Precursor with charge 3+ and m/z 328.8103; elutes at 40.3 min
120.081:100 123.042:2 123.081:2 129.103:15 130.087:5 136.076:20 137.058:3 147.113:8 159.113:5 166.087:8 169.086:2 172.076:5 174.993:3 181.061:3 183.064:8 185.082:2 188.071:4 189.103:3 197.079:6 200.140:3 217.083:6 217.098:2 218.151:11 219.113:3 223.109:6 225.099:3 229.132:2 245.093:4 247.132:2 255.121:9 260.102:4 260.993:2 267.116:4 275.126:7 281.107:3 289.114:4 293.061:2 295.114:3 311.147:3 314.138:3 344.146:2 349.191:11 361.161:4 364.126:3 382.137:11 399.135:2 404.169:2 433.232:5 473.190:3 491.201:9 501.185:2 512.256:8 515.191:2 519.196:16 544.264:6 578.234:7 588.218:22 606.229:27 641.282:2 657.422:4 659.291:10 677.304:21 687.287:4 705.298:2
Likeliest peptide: DEHHSVNF (0.99)
PTMs: none; Calculated monoisotopic mass: 983.4097 Da; Bonds covered: 5 of 7; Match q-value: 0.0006; Species: Homo sapiens; Stretches of unproven order: D1-H3
Annotated peaks:
120.081 100 F immonium
123.042 2 unknown
123.081 2 unknown
129.103 15 unknown
130.087 5 unknown
136.076 20 unknown
137.058 3 unknown
147.113 8 unknown
159.113 5 unknown
166.087 8 y(1)+
169.086 2 unknown
172.076 5 unknown
174.993 3 unknown
181.061 3 unknown
183.064 8 unknown
185.082 2 unknown
188.071 4 unknown
189.103 3 unknown
197.079 6 unknown
200.140 3 unknown
217.083 6 a(2)+
217.098 2 unknown
218.151 11 unknown
219.113 3 unknown
223.109 6 unknown
225.099 3 int(HS)
229.132 2 unknown
245.093 4 unknown
247.132 2 int(HH-CO)
255.121 9 unknown
260.102 4 b(4)++
260.993 2 unknown
267.116 4 unknown
275.126 7 int(HH)
281.107 3 unknown
289.114 4 unknown
293.061 2 unknown
295.114 3 unknown
311.147 3 unknown
314.138 3 unknown
344.146 2 b(6)-H2O++
349.191 11 unknown
361.161 4 unknown
364.126 3 b(3)-H2O+
382.137 11 b(3)+
399.135 2 unknown
404.169 2 int(EHH)
433.232 5 unknown
473.190 3 unknown
491.201 9 a(4)+
501.185 2 b(4)-H2O+
512.256 8 unknown
515.191 2 unknown
519.196 16 b(4)+
544.264 6 unknown
578.234 7 a(5)+
588.218 22 b(5)-H2O+
606.229 27 b(5)+
641.282 2 unknown
657.422 4 unknown
659.291 10 unknown
677.304 21 a(6)+
687.287 4 b(6)-H2O+
705.298 2 b(6)+

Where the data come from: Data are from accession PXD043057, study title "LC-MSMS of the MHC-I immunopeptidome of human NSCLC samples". Taxonomy: Homo sapiens. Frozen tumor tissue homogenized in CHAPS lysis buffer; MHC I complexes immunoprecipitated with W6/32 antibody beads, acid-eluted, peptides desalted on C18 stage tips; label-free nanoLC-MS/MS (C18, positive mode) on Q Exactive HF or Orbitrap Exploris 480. Protease digestion: not performed.